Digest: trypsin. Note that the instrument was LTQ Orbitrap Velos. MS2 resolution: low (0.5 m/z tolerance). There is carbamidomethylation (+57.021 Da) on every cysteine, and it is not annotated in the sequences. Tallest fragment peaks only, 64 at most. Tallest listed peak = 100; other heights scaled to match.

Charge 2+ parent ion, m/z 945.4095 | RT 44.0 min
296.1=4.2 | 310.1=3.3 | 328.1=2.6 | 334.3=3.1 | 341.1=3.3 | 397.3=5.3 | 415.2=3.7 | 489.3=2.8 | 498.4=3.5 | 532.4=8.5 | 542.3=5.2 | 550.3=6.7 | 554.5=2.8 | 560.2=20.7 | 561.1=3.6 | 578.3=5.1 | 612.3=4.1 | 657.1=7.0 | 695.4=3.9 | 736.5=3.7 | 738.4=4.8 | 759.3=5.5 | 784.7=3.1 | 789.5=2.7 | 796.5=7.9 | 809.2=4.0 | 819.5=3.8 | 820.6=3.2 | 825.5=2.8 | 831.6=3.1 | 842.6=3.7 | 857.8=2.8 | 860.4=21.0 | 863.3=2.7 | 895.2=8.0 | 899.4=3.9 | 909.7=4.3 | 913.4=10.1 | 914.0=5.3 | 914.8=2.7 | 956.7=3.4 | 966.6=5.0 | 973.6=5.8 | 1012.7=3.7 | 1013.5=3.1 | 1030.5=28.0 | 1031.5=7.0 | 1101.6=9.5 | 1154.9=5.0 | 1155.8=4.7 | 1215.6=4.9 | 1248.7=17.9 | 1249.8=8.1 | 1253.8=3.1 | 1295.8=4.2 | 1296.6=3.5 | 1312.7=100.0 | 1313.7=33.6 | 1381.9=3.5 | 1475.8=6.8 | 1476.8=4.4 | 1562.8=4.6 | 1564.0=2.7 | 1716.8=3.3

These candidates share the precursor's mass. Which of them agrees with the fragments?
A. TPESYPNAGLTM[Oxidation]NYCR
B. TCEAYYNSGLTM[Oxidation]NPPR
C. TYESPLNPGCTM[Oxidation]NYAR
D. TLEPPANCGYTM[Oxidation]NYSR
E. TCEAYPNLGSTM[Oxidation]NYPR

The peptide is TPESYPNAGLTM[Oxidation]NYCR (A).

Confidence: 99%
Marked peaks: 310.1: b3-H2O, 328.1: b3, 397.3: b4-H2O, 415.2: b4, 498.4: y3, 550.3: a5, 560.2: b5-H2O, 561.1: b5-H2O iso1, 578.3: b5, 612.3: y4, 738.4: y12++, 759.3: y5, 789.5: b7, 860.4: y6 or b8, 895.2: y15++, 899.4: b9-H2O, 973.6: y7, 1030.5: y8 or b10, 1101.6: y9, 1215.6: y10, 1312.7: y11, 1313.7: y11 iso1, 1475.8: y12, 1476.8: y12 iso1, 1562.8: y13, 1564.0: y13 iso1